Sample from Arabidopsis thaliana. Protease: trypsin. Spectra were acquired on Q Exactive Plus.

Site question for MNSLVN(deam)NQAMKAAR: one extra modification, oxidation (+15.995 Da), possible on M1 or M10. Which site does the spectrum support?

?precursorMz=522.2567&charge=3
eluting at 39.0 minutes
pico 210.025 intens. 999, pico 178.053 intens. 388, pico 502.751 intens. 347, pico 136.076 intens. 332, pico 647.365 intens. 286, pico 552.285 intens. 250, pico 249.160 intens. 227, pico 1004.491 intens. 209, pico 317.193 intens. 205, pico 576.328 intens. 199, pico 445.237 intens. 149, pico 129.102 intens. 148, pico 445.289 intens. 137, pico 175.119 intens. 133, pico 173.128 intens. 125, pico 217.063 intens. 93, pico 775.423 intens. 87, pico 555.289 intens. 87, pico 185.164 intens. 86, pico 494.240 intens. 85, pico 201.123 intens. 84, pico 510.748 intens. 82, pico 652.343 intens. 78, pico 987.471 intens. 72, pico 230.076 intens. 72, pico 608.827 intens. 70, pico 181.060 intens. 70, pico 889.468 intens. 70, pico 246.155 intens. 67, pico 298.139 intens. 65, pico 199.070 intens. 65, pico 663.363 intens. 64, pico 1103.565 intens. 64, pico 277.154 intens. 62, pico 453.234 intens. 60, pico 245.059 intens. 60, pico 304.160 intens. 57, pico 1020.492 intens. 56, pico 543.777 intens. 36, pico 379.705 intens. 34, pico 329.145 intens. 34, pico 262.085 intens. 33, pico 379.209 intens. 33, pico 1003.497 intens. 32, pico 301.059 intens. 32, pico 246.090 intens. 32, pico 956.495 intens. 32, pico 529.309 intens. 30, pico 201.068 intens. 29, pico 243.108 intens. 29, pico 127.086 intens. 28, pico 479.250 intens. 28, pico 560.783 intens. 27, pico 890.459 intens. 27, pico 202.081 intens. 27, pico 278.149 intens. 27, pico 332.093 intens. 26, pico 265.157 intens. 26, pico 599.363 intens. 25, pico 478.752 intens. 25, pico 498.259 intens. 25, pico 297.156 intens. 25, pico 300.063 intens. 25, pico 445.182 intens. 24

Ion(s) y9++ at 502.751, y10++ at 552.285 and y6+ at 647.365: match for M1, no match for M10. The modification is on M1: M(ox)NSLVN(deam)NQAMKAAR.

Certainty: 98%
Annotated peaks:
* 173.128 = int SL-CO
* 175.119 = y1+
* 201.123 = int SL
* 202.081 = int NS
* 230.076 = int N(deam)N
* 243.108 = int NQ
* 245.059 = b2-NH3+
* 246.155 = y2+
* 262.085 = b2+
* 317.193 = y3+
* 329.145 = int VN(deam)N
* 332.093 = b3-NH3+
* 379.705 = y7-NH3++
* 445.237 = y8++
* 445.289 = y4+
* 494.240 = y9-NH3++
* 502.751 = y9++
* 552.285 = y10++
* 576.328 = y5+
* 608.827 = y11++
* 647.365 = y6+
* 652.343 = y12++
* 775.423 = y7+
* 889.468 = y8+
* 987.471 = y9-NH3+
* 1004.491 = y9+
* 1103.565 = y10+